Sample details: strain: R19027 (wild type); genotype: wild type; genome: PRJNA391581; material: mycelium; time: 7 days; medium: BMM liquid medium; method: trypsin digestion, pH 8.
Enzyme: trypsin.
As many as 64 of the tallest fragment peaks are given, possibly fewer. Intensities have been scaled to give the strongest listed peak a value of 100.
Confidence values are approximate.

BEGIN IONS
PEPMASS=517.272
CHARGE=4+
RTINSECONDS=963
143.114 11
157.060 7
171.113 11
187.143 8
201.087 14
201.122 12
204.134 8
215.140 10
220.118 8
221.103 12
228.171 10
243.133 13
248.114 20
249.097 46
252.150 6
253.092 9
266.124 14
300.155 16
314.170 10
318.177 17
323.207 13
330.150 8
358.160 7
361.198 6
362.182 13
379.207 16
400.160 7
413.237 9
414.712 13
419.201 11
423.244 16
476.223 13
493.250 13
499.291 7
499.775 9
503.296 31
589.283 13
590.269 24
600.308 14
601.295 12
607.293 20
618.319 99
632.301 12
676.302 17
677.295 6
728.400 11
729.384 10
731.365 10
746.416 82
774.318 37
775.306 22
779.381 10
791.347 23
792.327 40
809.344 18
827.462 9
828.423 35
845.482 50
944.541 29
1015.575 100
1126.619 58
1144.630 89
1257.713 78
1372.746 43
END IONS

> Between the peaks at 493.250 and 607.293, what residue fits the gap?
A difference of 114.043 is observed; it matches asparagine (N), residue mass 114.043.

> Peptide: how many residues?
20 residues long.

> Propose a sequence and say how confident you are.
QHIGGNSDLEAVVKN[+0.9840]GKNGK
Probability: 0.98

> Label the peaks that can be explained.
- y6, 618.319
- y11, 1144.630
- y7, 746.416
- y12, 1257.713
- y11-H2O, 1126.619
- y8, 845.482
- b2-NH3, 249.097
- y13, 1372.746
- b8-NH3, 792.327
- y5, 503.296
- b6-NH3, 590.269
- b8-H2O, 791.347
- b6, 607.293
- b2-H2O, 248.114
- y3, 318.177
- int EAV, 300.155
- b3, 379.207
- y8²⁺, 423.244
- int EA, 201.087
- b2, 266.124
- b6-H2O, 589.283
- int LE, 243.133
- b5-NH3, 476.223
- b5, 493.250
- b3-NH3, 362.182
- y6-NH3, 601.295
- int IG, 171.113
- b4-NH3, 419.201
- int VK, 228.171
- int LEA, 314.170
- int LE-CO, 215.140
- y7-NH3, 729.384
- int LEAV, 413.237
- y2, 204.134
- int DLE, 358.160
- y5²⁺, 252.150
- b7-NH3, 677.295
- b3-H2O, 361.198

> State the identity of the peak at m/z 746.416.
Identity of m/z 746.416: y7 - the last 7 residues (KNGKNGK), charge 1+.